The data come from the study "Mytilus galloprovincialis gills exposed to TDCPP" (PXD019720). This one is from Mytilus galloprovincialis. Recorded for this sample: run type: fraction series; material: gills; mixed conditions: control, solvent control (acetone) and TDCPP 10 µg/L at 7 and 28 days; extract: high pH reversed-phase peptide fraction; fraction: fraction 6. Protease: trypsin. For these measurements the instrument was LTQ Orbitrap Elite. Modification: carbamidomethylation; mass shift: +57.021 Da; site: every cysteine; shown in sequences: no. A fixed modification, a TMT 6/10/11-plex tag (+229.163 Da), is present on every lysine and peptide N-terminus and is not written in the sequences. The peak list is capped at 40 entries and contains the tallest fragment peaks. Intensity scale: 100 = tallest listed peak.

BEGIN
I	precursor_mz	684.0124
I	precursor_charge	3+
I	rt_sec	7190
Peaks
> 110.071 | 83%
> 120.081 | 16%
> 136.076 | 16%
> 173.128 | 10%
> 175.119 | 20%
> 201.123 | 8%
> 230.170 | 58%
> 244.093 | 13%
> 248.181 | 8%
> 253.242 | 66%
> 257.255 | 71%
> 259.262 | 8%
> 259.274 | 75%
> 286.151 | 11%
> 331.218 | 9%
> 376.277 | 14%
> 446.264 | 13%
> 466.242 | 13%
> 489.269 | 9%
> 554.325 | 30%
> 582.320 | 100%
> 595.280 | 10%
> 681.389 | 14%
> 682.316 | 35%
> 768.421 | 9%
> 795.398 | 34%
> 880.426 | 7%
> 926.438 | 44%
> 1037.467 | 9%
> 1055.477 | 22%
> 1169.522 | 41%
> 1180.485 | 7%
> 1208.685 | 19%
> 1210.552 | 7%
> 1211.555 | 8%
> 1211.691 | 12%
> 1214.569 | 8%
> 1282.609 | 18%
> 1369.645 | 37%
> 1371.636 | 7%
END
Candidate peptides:
- TNHVSLNEMLSEYQR, very strong
Theoretical neutral mass: 2049.0152 Da
Matched intensity: 65%
Bonds covered: 12 of 14
From protein: Dynein heavy chain, axonemal (MGAL_10B085544, A0A8B6FT09)
Residues the ladder does not order: N2-H3, Y13-Q14
What each peak is: y1 (175.119), y3 (466.242), y4 (595.280), y5 (682.316), y6 (795.398), y7 (926.438), y8 (1055.477), y9 (1169.522), y10 (1282.609), y11 (1369.645), b1 (331.218), b3 (582.320), b4 (681.389), b5 (768.421), y2-NH3 (286.151), y8-H2O (1037.467), b7-H2O^2 (489.269), a3 (554.325), int SL-CO (173.128), int SL (201.123), int NE (244.093), H immonium (110.071), Y immonium (136.076), tag ion (230.170)